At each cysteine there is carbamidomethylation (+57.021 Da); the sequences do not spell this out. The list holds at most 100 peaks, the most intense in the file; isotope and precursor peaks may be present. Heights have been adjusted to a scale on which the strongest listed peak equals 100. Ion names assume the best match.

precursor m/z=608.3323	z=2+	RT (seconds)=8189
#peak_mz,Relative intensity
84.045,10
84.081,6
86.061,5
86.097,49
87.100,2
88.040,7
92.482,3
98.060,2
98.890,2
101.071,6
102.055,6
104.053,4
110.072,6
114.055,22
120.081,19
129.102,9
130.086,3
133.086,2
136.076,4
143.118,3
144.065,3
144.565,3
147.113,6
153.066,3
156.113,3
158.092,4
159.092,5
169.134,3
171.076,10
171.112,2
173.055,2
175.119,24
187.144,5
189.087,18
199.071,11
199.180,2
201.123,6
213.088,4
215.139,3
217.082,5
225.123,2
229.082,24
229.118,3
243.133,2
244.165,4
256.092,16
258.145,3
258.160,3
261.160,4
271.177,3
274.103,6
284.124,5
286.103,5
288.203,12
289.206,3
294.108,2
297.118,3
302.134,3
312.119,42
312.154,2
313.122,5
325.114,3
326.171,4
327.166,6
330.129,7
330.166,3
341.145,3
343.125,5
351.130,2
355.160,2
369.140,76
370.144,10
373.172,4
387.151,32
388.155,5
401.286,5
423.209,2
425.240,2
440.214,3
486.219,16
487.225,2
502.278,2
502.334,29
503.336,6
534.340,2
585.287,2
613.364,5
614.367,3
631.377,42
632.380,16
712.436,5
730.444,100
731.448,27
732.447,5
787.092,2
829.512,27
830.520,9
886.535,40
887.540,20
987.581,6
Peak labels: [(175.119, "y1"), (288.203, "y2"), (401.286, "y3"), (502.334, "y4"), (631.377, "y5"), (730.444, "y6"), (829.512, "y7"), (886.535, "y8"), (987.581, "y9"), (114.055, "b1"), (229.082, "b2"), (330.129, "b3"), (387.151, "b4"), (486.219, "b5"), (585.287, "b6"), (158.092, "y1-NH3"), (271.177, "y2-NH3"), (613.364, "y5-H2O"), (712.436, "y6-H2O"), (312.119, "b3-H2O"), (369.140, "b4-H2O"), (86.061, "a1"), (302.134, "a3"), (187.144, "int TL-CO"), (189.087, "int DT-CO"), (199.071, "int DT-H2O"), (201.123, "int VE-CO"), (215.139, "int TL"), (217.082, "int DT"), (229.118, "int VE"), (256.092, "int DTG-H2O"), (258.145, "int TGV"), (274.103, "int DTG"), (312.154, "int VET-H2O"), (330.166, "int VET"), (373.172, "int DTGV"), (84.045, "imm(E-H2O)"), (86.097, "imm(L/I)"), (88.040, "imm(D)"), (102.055, "imm(E)"), (87.100, "imm(L/I) 13C"), (289.206, "y2 13C"), (313.122, "b3-H2O 13C"), (370.144, "b4-H2O 13C"), (388.155, "b4 13C"), (487.225, "b5 13C"), (503.336, "y4 13C"), (614.367, "y5-H2O 13C"), (632.380, "y5 13C"), (731.448, "y6 13C"), (732.447, "y6 13C2"), (830.520, "y7 13C"), (887.540, "y8 13C")]
Peptide call: (ac)-ADTGVVETLLR, 0.99
Formula: C52H90N14O19
Theoretical neutral mass: 1214.6507 Da
Mass error: -0.5 ppm
Cleavages seen: 10 of 10
Protein match: Phenylalanine--tRNA ligase alpha subunit (farsa, A0A8C4HAG0)
Protein positions: 2-12
Organism: Dicentrarchus labrax
Neutral mass: 1214.650 Da
Order taken from the database: none

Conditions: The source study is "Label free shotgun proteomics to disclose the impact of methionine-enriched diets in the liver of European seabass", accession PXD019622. The biological material was derived from Dicentrarchus labrax. Experimental condition: material: liver; time: 85 days of feeding. The proteins had been digested by trypsin. Instrument used: Q Exactive.